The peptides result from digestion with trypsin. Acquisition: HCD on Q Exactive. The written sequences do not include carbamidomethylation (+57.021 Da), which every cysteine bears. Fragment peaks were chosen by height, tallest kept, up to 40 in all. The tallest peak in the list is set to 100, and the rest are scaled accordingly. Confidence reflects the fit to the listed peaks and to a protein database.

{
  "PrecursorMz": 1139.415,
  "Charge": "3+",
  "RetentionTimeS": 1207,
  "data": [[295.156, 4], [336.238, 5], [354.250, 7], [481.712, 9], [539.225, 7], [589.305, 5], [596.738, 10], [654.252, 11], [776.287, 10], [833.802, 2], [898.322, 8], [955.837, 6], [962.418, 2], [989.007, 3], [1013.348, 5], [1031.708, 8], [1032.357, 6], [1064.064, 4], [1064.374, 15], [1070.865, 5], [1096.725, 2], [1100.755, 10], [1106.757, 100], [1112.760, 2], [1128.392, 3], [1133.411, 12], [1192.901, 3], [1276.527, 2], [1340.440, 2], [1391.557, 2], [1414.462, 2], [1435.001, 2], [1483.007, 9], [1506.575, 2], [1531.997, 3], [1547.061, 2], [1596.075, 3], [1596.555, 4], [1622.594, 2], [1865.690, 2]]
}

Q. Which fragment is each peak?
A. 589.31 = y4, 295.16 = y4^2, 962.42 = y7 +EED, 481.71 = y7^2, 539.23 = y8^2 +D, 596.74 = y9^2 +D, 654.25 = y10^2 +D, 776.29 = y12^2 +ED, 833.80 = y13^2 +D, 898.32 = y14^2 +E, 955.84 = y15^2 +D, 1013.35 = y16^2 +D, 1070.87 = y17^2 +D, 1192.90 = y19^2 +ED, 1532.00 = y25^2, 1096.73 = y27^3 +PK, 354.25 = b3 +KPK, 1276.53 = b11, 1391.56 = b12 +D, 1506.58 = b13 +D, 1414.46 = b24^2, 1483.01 = y25-H3PO4^2, 1547.06 = y26-H3PO4^2, 336.24 = b3-H2O, 1106.76 = p-H3PO4^3, 1133.41 = p-H2O^3

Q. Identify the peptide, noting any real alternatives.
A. KPKPGNQS(+79.97)DEDDDDEDEDDDDEEDERER
Estimated confidence: almost certain, 99%